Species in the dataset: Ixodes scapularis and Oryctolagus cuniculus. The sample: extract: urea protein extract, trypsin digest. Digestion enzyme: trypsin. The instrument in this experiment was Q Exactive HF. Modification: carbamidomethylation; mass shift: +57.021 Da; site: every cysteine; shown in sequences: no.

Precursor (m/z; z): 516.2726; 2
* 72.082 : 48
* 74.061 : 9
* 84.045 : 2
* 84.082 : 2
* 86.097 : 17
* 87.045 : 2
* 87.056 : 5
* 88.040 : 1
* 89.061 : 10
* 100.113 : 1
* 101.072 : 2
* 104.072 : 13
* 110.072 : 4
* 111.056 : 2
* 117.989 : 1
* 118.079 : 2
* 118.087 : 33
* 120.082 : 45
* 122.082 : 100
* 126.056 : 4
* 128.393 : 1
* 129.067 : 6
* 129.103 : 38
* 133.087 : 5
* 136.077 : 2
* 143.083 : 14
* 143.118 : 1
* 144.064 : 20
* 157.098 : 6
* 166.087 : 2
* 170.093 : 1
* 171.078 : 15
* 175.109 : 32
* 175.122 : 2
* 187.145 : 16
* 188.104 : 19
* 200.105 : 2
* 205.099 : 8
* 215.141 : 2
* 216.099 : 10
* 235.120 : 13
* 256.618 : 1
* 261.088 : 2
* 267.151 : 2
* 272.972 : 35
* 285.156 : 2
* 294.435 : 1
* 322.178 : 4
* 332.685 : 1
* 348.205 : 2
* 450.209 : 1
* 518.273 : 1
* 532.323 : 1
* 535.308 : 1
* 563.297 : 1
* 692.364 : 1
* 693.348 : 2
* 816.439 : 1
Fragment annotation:
| m/z | ion |
|---|---|
| 72.08 | V immonium |
| 74.06 | T immonium |
| 86.10 | L/I immonium |
| 87.06 | a1 |
| 110.07 | H immonium |
| 118.09 | y1 |
| 120.08 | F immonium |
| 157.10 | y2-18 |
| 175.11 | y2 |
| 188.10 | a2 |
| 216.10 | b2 |
| 285.16 | a3 |
| 322.18 | y3 |
| 348.21 | int(PHI) |
| 450.21 | b4 |
| 563.30 | b5 |
| 816.44 | y7 |
Possible peptides: {"NTPHIFFGV": 0.99}
Formula: C50H70N12O12
Theoretical neutral mass: 1030.5236 Da
Protein match: Putative vitellogenin-1 (A0A4D5RGV6)
Protein positions: 218-226
Peptide ends: one end was not made by the enzyme